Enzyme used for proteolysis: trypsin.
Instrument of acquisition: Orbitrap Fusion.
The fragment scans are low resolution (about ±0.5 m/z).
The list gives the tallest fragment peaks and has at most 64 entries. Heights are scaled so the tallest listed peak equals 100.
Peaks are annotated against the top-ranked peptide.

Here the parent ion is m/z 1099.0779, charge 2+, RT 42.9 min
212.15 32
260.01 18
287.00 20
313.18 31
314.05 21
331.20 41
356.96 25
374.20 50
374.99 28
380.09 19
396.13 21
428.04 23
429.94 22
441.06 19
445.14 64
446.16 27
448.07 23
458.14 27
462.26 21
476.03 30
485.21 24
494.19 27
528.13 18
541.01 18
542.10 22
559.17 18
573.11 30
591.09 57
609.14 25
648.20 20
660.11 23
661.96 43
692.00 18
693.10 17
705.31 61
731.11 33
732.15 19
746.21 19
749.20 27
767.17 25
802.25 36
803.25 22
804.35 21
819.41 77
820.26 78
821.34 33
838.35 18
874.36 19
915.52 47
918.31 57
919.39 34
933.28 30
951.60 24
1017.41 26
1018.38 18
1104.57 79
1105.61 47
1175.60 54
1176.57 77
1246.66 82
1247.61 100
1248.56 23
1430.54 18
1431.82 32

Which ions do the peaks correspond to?
- 260.01: y2+
- 331.20: b4+
- 374.20: y3+
- 445.14: y4+
- 494.19: b5+
- 591.09: b6-H2O+
- 609.14: b6+
- 648.20: b7-H2O+
- 705.31: y6+
- 749.20: b8-H2O+
- 767.17: b8+
- 819.41: y7+
- 820.26: b9-H2O+
- 821.34: b9-H2O+ isotope
- 838.35: b9+
- 918.31: y8+
- 919.39: y8+ isotope
- 933.28: b10-H2O+
- 1017.41: y9+
- 1018.38: y9+ isotope
- 1104.57: y10+
- 1105.61: y10+ isotope
- 1175.60: y11+
- 1246.66: y12+

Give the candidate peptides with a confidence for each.
GTATYDGTAIAASVVNFLANLK, 0.99

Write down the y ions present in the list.
y2, y3, y4, y6, y7, y8, y9, y10, y11 and y12.

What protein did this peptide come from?
Probable DNA mismatch repair protein Msh6 (Msh6, Q9VUM0, Drosophila melanogaster), residues 1042 to 1063.

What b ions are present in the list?
b4, b5, b6, b8 and b9.